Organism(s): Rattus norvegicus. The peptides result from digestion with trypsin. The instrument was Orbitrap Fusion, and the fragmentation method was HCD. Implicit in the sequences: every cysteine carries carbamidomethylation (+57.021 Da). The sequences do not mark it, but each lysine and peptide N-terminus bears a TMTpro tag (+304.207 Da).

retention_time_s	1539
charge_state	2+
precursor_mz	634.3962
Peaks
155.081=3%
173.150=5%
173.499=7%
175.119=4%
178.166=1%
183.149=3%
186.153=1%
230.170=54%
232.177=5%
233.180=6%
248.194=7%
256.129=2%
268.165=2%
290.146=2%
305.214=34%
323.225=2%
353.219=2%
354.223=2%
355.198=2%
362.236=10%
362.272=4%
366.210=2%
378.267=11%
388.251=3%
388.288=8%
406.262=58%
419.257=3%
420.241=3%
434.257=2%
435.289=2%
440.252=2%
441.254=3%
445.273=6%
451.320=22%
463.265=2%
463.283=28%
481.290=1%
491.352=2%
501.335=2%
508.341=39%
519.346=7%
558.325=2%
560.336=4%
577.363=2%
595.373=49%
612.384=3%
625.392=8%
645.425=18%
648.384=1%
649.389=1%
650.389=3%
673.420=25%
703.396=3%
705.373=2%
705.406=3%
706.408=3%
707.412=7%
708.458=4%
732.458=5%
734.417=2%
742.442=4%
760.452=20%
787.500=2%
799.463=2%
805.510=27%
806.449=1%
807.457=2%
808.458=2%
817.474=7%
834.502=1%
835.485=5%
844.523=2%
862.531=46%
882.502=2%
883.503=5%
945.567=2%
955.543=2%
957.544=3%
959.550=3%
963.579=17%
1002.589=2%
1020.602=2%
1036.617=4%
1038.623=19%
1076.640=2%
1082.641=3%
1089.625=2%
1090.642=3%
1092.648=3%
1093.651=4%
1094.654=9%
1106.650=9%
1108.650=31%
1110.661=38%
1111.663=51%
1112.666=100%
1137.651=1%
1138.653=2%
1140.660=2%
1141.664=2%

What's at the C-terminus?
Lysine (K)

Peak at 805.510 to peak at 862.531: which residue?
Delta = 57.021; match: glycine (G) (residue mass 57.021).

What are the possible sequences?
TGPLSGK 99%

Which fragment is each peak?
b1 406.262; y3 595.373; y6 862.531; y2 508.341; intact tag 305.214; b2 463.283; y5 805.510; b4 673.420; y1 451.320; b5 760.452; a4 645.425; a1 378.267; precursor-H2O(2+) 625.392; b6 817.474; b2-H2O 445.273; a5 732.458; b5-H2O 742.442; b3 560.336; y4 708.458; y5-H2O 787.500; a2 435.289; internal-GPLS 355.198; y3-H2O 577.363; b6-H2O 799.463; y6-H2O 844.523; internal-GPL 268.165